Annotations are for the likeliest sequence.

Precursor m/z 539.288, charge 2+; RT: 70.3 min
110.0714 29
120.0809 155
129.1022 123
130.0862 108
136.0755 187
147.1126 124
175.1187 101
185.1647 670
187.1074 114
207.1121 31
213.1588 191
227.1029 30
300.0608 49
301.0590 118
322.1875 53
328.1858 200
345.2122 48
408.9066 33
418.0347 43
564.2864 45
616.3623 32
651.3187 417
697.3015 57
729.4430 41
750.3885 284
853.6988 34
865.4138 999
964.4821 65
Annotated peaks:
- y1, 175.1187
- y2, 322.1875
- y4, 564.2864
- y5, 651.3187
- y6, 750.3885
- y7, 865.4138
- y8, 964.4821
- b2, 213.1588
- b3, 328.1858
- a2, 185.1647
- int VS, 187.1074
- immonium F, 120.0809
Top candidate: LVDVSQNFR
Assignment confidence: confident, 99%
Next best: none in contention
Modifications: none
Elemental formula: C47H76N14O15
Calculated mass: 1076.5615 Da
Explained intensity: 75%
Backbone bonds with an ion: 7 of 8
Protein: DNA-directed RNA polymerase subunit beta' (rpoC, B9L7J7)
Location: 780-788
Neutral mass: 1076.561 Da

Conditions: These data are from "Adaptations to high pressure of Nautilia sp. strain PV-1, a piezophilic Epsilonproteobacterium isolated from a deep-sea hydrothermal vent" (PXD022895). Species of origin: Nautilia sp. PV-1. Protease: trypsin. Instrument = Q Exactive HF.